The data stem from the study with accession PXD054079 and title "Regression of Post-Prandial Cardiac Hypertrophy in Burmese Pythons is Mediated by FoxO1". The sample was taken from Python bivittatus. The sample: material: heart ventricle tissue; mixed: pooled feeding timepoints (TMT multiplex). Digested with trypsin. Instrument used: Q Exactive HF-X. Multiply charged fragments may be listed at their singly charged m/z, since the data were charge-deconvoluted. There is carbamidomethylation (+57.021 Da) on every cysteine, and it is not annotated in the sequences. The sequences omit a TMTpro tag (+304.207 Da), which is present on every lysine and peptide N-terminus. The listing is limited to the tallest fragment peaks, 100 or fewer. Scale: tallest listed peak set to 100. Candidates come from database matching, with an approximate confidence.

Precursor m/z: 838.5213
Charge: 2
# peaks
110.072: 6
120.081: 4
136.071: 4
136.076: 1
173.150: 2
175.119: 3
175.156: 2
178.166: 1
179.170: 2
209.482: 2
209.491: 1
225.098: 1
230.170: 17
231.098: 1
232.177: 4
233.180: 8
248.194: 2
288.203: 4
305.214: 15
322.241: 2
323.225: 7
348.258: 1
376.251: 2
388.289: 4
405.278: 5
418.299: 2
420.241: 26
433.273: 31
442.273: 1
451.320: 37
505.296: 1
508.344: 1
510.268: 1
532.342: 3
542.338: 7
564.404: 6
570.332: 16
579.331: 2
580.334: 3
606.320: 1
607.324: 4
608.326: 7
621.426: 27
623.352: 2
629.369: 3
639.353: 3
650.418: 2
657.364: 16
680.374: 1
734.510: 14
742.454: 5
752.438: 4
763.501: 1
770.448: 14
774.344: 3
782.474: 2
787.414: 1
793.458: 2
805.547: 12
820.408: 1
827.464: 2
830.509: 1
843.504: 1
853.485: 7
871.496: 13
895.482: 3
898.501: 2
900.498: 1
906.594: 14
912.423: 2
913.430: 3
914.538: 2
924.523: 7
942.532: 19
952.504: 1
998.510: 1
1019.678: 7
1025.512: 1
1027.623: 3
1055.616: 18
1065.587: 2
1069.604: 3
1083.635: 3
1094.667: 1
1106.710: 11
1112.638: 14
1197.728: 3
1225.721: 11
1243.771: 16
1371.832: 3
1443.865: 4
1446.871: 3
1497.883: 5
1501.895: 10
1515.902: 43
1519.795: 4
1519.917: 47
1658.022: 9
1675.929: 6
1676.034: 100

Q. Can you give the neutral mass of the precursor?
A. Neutral mass = 2 × (m/z − 1.00728) = 1675.028 Da.

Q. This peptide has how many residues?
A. Residue count: 10.

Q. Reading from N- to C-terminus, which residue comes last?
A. K, that is, lysine.

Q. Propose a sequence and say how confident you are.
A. QHSLTALGIK
How sure: confident

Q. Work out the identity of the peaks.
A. 110.072 [imm. H], 225.098 [int(HS)], 305.214 [intact tag], 405.278 [a1], 433.273 [b1], 451.320 [y1], 542.338 [a2], 564.404 [y2], 570.332 [b2], 621.426 [y3], 629.369 [a3], 639.353 [b3-H2O], 657.364 [b3], 734.510 [y4], 742.454 [a4], 752.438 [b4-H2O], 770.448 [b4], 805.547 [y5], 843.504 [a5], 853.485 [b5-H2O], 871.496 [b5], 906.594 [y6], 914.538 [a6], 924.523 [b6-H2O], 942.532 [b6], 1019.678 [y7], 1027.623 [a7], 1055.616 [b7], 1106.710 [y8], 1112.638 [b8], 1197.728 [a9], 1225.721 [b9], 1243.771 [y9], 1676.034 [parent]

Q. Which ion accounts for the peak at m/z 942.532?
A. Ion b6 is the peak at m/z 942.532: the first 6 residues (QHSLTA), charge 1+.

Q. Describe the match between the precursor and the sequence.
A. theoretical_mz=838.5212; error=+0.2 ppm.

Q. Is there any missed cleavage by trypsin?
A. None were missed.